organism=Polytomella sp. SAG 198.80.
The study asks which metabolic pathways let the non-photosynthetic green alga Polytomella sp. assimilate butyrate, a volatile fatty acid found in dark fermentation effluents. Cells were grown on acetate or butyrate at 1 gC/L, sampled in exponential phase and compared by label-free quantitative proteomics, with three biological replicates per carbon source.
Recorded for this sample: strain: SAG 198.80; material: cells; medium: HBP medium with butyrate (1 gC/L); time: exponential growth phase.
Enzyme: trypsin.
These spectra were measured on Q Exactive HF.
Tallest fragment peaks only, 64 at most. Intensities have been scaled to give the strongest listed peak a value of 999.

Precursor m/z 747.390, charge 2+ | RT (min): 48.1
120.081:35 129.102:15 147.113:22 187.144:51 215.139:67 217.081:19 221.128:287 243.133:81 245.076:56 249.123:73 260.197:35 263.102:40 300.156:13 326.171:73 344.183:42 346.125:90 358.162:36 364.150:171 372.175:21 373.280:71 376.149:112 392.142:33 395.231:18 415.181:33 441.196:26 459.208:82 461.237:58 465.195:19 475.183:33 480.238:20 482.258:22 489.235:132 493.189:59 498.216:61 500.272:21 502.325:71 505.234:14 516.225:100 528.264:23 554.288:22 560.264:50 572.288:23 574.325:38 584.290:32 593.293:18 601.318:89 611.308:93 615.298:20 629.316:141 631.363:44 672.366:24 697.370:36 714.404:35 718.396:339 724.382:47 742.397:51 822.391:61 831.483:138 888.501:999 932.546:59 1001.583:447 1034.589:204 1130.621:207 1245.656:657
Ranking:
1. TFDELGLSEELLK 99%
Theoretical neutral mass: 1492.7661 Da
Intensity explained: 70%
Bonds covered: 11 of 12
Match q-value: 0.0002
Neutral mass: 1492.765 Da
Fragment annotation: 888.501 y8, 1245.656 y11, 1001.583 y9, 718.396 y6, 221.128 a2, 1130.621 y10, 364.150 b3, 831.483 y7, 346.125 internal SEE, 459.208 internal LSEE, 243.133 internal EL, 249.123 b2, 502.325 y4, 373.280 y3, 215.139 internal EL-28, 493.189 b4, 245.076 internal DE, 631.363 y5, 263.102 internal FD, 358.162 internal DEL, 260.197 y2, 120.081 F immonium, 392.142 internal FDE, 415.181 internal DELG, 475.183 b4-18, 147.113 y1, 372.175 internal EEL, 217.081 internal SE, 465.195 a4, 129.102 y1-18, 300.156 internal ELG